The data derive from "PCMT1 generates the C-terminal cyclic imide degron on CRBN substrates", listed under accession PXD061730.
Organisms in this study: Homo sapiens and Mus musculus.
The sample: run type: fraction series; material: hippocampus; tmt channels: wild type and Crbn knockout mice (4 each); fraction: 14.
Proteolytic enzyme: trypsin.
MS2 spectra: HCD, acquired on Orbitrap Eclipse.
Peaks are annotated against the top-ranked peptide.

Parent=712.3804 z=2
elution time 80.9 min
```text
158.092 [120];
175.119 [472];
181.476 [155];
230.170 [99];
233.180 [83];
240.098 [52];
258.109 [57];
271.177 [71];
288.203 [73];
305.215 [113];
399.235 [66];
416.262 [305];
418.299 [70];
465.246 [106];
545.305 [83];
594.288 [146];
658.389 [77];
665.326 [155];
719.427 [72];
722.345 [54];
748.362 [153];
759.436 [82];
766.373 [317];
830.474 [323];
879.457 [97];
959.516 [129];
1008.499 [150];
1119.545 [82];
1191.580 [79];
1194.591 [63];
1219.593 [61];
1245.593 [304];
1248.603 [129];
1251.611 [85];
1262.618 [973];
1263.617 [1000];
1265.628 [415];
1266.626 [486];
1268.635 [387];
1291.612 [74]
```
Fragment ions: y1+ at 175.12, y2+ at 288.20, y3+ at 416.26, y4+ at 545.31, y5+ at 658.39, y6+ at 759.44, y7+ at 830.47, y8+ at 959.52, b1+ at 465.25, b2+ at 594.29, b3+ at 665.33, b4+ at 766.37, b5+ at 879.46, b6+ at 1008.50, y1-NH3+ at 158.09, y2-NH3+ at 271.18, y3-NH3+ at 399.24, b4-H2O+ at 748.36, whole tag at 305.22
Proposed peptide: [TMTpro]-C[Carbamidomethyl]EATIEQLR (confident)
Modified residues: a TMTpro tag on the N-terminus and carbamidomethylation on C1 | Cleavages seen: 8 of 8 | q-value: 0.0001 | From protein: Zinc finger CCHC domain-containing protein 8 (Zcchc8, Q9CYA6) | Location: 59-67